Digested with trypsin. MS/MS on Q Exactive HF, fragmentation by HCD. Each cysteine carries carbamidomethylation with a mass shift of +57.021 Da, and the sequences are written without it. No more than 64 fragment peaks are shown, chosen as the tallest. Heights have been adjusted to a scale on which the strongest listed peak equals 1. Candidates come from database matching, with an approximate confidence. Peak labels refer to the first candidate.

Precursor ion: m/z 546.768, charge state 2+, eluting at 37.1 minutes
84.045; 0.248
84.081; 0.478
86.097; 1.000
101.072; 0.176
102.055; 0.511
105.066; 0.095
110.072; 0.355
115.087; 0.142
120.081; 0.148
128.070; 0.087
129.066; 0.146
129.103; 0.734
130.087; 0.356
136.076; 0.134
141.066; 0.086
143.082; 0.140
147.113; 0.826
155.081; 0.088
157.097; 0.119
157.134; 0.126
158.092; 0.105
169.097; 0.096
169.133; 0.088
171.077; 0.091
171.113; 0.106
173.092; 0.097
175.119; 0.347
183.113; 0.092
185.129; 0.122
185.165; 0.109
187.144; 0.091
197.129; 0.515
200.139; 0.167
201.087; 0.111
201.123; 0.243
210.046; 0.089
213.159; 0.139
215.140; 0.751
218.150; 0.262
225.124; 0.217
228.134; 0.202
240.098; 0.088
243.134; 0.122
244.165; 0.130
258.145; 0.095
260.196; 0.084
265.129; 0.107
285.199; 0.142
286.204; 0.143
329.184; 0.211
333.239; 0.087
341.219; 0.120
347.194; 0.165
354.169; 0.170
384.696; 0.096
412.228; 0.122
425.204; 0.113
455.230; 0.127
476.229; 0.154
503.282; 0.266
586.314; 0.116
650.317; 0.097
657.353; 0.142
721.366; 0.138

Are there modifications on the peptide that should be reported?
Yes. Present: oxidation on M5.

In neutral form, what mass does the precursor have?
By the relation M = (m/z − 1.00728) × 2, M is 1091.521 Da.

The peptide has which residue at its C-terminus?
K (lysine).

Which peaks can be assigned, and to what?
immonium E-18 = 84.045; immonium K-17 = 84.081; immonium L/I = 86.097; a1 = 102.055; y1-18 = 129.103; y1-17 = 130.087; y1 = 147.113; int. GV = 157.097; int. EA-28 = 173.092; y2-18 = 200.139; int. EA = 201.087; y2-17 = 201.123; a2 = 215.140; y2 = 218.150; b2-18 = 225.124; b2 = 243.134; y3-18 = 329.184; y3 = 347.194; b3-18 = 354.169; b4-18 = 425.204; y5 = 503.282; y6 = 650.317; y7-64 = 657.353

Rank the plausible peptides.
ELEAM[Oxidation]GVEAK
Confidence: very strong, 99%
Other candidates: n/a

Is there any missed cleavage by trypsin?
It has none.

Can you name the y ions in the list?
y1, y2, y3, y5 and y6.